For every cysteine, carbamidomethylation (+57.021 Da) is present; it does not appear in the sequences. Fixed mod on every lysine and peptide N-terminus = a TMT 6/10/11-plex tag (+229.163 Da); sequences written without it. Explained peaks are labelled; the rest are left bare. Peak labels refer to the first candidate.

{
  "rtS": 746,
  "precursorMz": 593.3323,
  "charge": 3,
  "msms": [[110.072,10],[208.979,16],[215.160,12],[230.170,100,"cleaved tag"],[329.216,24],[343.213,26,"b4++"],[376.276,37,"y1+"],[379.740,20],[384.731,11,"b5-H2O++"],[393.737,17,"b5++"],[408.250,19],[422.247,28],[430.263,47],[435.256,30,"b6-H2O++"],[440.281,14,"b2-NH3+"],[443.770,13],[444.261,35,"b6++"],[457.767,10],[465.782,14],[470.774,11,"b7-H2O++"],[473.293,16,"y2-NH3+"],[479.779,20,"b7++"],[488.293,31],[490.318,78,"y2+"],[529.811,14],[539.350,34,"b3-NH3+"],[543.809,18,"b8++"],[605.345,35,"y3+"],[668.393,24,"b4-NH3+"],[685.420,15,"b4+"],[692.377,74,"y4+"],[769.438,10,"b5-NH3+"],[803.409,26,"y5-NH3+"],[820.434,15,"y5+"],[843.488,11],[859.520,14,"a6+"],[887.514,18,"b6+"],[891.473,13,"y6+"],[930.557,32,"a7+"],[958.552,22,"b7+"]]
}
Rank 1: RAVETTAQSDNK (firm)
PTMs: only the fixed ones
Molecular formula: C68[13C]8H130N20[15N]2O26
Calculated monoisotopic mass: 1776.9736 Da
Mass error: +0.8 ppm
Explained intensity: 73%
Bond coverage: 8 of 11
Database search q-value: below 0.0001
Species: Homo sapiens
Precursor neutral mass: 1776.975 Da

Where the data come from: Organism: Homo sapiens. The sample: run type: fraction series; material: cells; fraction: 3. Enzyme: trypsin. Precursors were fragmented using HCD; instrument: Q Exactive HF.